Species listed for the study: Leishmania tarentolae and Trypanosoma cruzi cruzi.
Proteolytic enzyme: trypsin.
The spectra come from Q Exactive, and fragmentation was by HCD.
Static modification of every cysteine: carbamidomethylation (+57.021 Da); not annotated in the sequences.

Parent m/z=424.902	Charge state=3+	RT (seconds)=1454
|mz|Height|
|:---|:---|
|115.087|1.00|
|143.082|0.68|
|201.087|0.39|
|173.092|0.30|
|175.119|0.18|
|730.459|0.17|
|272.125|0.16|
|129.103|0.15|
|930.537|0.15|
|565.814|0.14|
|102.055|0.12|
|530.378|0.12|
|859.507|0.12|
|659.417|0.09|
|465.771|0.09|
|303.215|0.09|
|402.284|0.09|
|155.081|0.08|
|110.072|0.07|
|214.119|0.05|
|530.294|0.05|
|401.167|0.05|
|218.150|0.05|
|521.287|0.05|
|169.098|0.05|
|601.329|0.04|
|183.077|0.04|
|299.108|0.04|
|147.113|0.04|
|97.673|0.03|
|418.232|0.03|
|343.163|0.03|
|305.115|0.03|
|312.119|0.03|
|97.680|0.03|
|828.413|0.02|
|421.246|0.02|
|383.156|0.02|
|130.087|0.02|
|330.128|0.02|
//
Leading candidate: AAAEAEAEKVKR
Estimated probability: 99%
Next best: nothing close
Modifications: none
Bond coverage: 11 of 11
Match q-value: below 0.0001
Protein's organism: Leishmania tarentolae
Stretches of unproven order: none
Assigned peaks:
ion	m/z
y1	175.12
y2	303.22
y3	402.28
y4	530.38
y5	659.42
y6	730.46
y7	859.51
y8	930.54
y8++	465.77
y9++	530.29
y10++	565.81
y11++	601.33
b2	143.08
b3	214.12
b4	343.16
y7-H2O++	421.25
y9-H2O++	521.29
a2	115.09
int AE-CO	173.09
int AE-H2O	183.08
int AE	201.09
int AAE	272.13
int EAE-H2O	312.12
int EAE	330.13
int AEAE	401.17
immonium E	102.06